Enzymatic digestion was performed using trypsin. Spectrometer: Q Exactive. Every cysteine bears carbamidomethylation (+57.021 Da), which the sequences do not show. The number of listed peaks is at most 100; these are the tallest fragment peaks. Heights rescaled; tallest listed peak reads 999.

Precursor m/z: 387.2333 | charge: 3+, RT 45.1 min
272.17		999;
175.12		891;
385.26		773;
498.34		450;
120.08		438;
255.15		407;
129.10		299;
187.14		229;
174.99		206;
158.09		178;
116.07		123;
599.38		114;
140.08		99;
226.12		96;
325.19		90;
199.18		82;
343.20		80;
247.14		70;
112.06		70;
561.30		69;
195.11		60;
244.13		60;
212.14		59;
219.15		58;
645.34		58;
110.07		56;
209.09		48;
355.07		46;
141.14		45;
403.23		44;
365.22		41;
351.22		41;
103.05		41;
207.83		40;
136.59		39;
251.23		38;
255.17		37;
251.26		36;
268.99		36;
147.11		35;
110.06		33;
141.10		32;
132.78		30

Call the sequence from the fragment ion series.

At charge 3+, a precursor m/z of 387.2333 gives a neutral mass of 1158.678 Da.

The y-ion series, read from the C-terminus, with a start of 19.018 (water plus a proton):
y1 175.12: +156.10 = R
y2 272.17: +97.05 = P
y3 385.26: +113.09 = L/I
y4 498.34: +113.08 = L/I
y5 599.38: +101.04 = T
From the final y ion to the whole peptide (MH+): 560.31 = an unassigned stretch

b series, read from the N-terminus, starting from a proton (1.007):
b2 244.13: +243.12 = maybe D + K, or R + S; order not shown
b3 343.20: +99.07 = V
b5 561.30: +218.10 = maybe A + F; order not shown

Combined: [243.12 Da]V[218.10 Da]TLLPR. These steps give only the mass of each gap. Leu and Ile weigh the same, so both are written L.

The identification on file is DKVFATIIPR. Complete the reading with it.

- DK: calculated 243.122, observed 243.12
- FA: calculated 218.106, observed 218.10
The whole peptide comes to 1158.676 Da, against 1158.678 measured.

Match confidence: confident
Explained peaks: {"y1": 175.12, "y2": 272.17, "y2²⁺": 136.59, "y3": 385.26, "y4": 498.34, "y5": 599.38, "b2": 244.13, "b3": 343.20, "b5": 561.30, "y1-NH3": 158.09, "y2-NH3": 255.15, "b2-H2O": 226.12, "b3-H2O": 325.19, "VF-CO internal": 219.15, "VF internal": 247.14, "Imm-F": 120.08}